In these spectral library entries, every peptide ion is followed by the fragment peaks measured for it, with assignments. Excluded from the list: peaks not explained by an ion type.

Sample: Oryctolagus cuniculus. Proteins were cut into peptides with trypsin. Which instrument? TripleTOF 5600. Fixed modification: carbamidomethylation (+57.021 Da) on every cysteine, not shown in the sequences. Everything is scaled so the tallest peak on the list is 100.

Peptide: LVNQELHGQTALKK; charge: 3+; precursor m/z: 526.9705
110.071/38 imm. H
129.102/100 y1-H2O
130.087/14 y1-NH3
147.111/16 y1
185.165/98 a2
213.159/28 b2
258.177/13 y2-NH3
275.206/29 y2
372.150/59 int. NQE
388.292/17 y3
441.763/17 y8^2+
459.329/11 y4
485.237/19 int. NQEL
560.385/14 y5
618.342/14 y11-NH3^2+
675.367/20 y12-NH3^2+
683.875/80 y12^2+
733.412/23 y13^2+
745.458/64 y7
882.516/67 y8
995.593/27 y9
1124.643/24 y10
Confidence in the match: 0.99

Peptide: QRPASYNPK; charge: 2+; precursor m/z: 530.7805
112.086/4 imm. R-NH3
129.102/17 y1-H2O
130.086/5 y1-NH3
136.078/9 imm. Y
147.113/17 y1
169.099/6 int. PA
226.156/22 y2-H2O
244.164/78 y2
256.128/7 int. PAS
268.140/61 b2-NH3
285.162/21 b2
341.184/9 y3-NH3
436.232/6 b4-NH3
512.296/12 a5
521.774/9 p-H2O^2+
522.278/21 b5-H2O
523.269/6 b5-NH3
540.296/25 b5
675.355/67 a6
679.330/4 y6
686.323/4 b6-NH3
703.356/42 b6
776.386/24 y7
789.399/59 a7
799.384/14 b7-H2O
800.366/20 b7-NH3
817.397/100 b7
Confidence in the match: 0.99

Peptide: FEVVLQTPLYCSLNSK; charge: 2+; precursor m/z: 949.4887
120.080/18 imm. F
183.150/6 int. PL-CO
211.143/7 int. PL
249.123/34 a2
277.120/100 b2
312.195/6 int. TPL
331.160/8 y3-NH3
376.190/38 b3
475.255/9 b4
548.310/10 y5
588.329/4 b5
708.325/20 y6
716.405/3 b6
871.402/17 y7
1063.531/7 y9-H2O
1064.496/7 y9-NH3
1081.528/31 y9
1165.573/3 y10-NH3
1182.586/13 y10
1293.635/7 y11-NH3
1310.630/17 y11
Confidence in the match: 0.99

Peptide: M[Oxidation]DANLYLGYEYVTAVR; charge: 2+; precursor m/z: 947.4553
136.075/28 imm. Y
175.119/28 y1
186.087/25 int. AN
263.066/38 b2
270.110/35 b3-CH4SO
316.095/16 b3-H2O
334.106/22 b3
448.146/35 b4
545.332/11 y5
561.242/25 b5
708.410/29 y6
837.398/17 b7
837.457/14 y7
1000.528/14 y8
1057.528/94 y9
1170.621/100 y10
1333.681/95 y11
1446.776/28 y12
Confidence in the match: 0.99